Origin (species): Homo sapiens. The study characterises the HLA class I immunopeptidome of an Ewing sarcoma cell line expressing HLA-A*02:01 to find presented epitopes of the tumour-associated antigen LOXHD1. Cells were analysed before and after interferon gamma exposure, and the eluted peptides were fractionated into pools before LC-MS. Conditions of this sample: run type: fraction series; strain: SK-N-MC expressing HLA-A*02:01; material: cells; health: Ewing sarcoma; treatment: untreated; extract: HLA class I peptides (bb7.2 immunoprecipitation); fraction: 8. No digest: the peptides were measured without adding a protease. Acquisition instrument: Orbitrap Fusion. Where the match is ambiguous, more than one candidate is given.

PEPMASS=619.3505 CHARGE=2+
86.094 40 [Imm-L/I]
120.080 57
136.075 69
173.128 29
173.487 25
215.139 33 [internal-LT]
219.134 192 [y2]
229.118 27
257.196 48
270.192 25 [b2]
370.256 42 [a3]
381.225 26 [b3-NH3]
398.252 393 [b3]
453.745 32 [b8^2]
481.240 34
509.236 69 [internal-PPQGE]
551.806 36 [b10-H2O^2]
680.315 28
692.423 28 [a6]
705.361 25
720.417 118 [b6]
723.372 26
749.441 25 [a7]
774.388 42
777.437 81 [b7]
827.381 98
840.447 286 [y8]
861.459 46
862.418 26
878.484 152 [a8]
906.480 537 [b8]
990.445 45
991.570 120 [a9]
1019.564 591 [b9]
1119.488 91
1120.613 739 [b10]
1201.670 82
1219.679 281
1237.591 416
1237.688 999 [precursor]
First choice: RLQPPQGELTV
Chance of being right: 99%
PTMs: none; Chemical formula: C54H92N16O17; Theoretical neutral mass: 1236.6826 Da; Mass error: +3.1 ppm; Matched intensity: 75%; Cleavages seen: 7 of 10; Observed mass: 1236.686 Da